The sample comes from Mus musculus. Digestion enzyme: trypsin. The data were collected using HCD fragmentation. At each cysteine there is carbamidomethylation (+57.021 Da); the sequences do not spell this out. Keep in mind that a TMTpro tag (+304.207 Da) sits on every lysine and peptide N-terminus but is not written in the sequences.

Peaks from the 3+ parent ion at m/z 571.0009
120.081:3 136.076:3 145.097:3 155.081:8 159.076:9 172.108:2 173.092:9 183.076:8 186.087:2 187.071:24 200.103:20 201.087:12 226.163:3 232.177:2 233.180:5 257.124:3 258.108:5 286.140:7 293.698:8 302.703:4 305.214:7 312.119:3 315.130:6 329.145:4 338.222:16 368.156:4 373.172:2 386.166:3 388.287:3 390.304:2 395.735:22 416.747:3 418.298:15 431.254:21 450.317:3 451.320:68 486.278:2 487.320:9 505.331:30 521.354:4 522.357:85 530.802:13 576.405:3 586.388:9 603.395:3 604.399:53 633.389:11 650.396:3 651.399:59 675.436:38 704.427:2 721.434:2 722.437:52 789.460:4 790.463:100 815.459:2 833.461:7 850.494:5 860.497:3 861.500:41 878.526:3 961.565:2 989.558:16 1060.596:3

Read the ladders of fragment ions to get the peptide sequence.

The precursor has m/z 571.0009 and charge 3+, which gives a neutral mass of 1709.981 Da.

Here is the y series, read from the C-terminus and starting from water plus a proton (19.018):
y1 451.320: +432.302 = K(+304.21)
y2 522.357: +71.037 = A
y3 651.399: +129.042 = E
y4 722.437: +71.038 = A
y5 850.494: +128.057 = Q
Step from the final y ion to the whole peptide (MH+): 860.49 = a stretch that the mass alone does not identify

Beginning at a proton (1.007), read the b ions from the N-terminus:
b1 418.298: +417.291 = L/I with the terminal +304.21
b2 505.331: +87.033 = S
b3 604.399: +99.068 = V
b4 675.436: +71.037 = A
b5 790.463: +115.027 = D
b6 861.500: +71.037 = A
b7 989.558: +128.058 = Q
b8 1060.596: +71.038 = A
Gap from the last b ion to MH+ - H2O: 632.38 = a stretch that the mass alone does not identify

The peptide comes out as LSVADAQAEAK, calculated mass 1709.981 Da. Note that the steps do not separate L from I.

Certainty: very high, 99%
Fragment matches: 790.46 -> b5, 522.36 -> y2, 451.32 -> y1, 651.40 -> y3, 604.40 -> b3, 722.44 -> y4, 861.50 -> b6, 675.44 -> b4, 505.33 -> b2, 187.07 -> AD internal, 200.10 -> AQ internal, 989.56 -> b7, 418.30 -> b1, 201.09 -> AE internal, 633.39 -> y3-H2O, 487.32 -> b2-H2O, 586.39 -> b3-H2O, 173.09 -> AE-CO internal, 159.08 -> AD-CO internal, 183.08 -> AE-H2O internal, 286.14 -> VAD internal, 833.46 -> y5-NH3, 305.21 -> tag ion, 315.13 -> DAQ internal, 258.11 -> ADA internal, 850.49 -> y5, 329.15 -> QAE internal, 1060.60 -> b8, 416.75 -> y5-H2O 2+, 226.16 -> y1 2+, 386.17 -> ADAQ internal, 576.41 -> a3, 373.17 -> SVAD internal, 961.57 -> a7, 172.11 -> AQ-CO internal, 704.43 -> y4-H2O, 390.30 -> a1